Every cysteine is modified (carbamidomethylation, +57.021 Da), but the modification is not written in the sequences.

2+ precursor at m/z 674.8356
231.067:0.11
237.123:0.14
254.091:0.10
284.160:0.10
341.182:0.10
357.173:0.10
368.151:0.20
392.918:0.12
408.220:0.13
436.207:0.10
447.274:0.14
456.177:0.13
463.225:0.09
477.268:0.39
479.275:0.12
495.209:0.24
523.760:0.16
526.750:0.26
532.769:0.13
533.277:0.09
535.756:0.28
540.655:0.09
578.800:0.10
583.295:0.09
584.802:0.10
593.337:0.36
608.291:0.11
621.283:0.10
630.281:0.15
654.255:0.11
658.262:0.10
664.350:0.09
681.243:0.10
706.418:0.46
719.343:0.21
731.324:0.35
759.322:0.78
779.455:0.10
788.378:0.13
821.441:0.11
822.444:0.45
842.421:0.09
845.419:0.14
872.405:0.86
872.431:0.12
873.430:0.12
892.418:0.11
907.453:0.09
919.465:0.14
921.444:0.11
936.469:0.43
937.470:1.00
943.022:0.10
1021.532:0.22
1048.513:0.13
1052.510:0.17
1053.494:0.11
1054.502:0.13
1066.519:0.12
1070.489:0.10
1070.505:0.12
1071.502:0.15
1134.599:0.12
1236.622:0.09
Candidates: {"TYLDHEIPTLF": 0.60, "anything else": 0.40}
Observed mass: 1347.657 Da
Annotation:
237.123,a2
477.268,y4
526.750,b9-H2O 2+
535.756,b9 2+
583.295,b10-H2O 2+
630.281,b5
731.324,a6
759.322,b6
872.405,b7
1070.505,b9
1071.502,b9 M+1

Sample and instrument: Conditions of this sample: organism: Macaca fascicularis; material: sperm. Proteolysis was carried out with trypsin. Run on timsTOF Pro.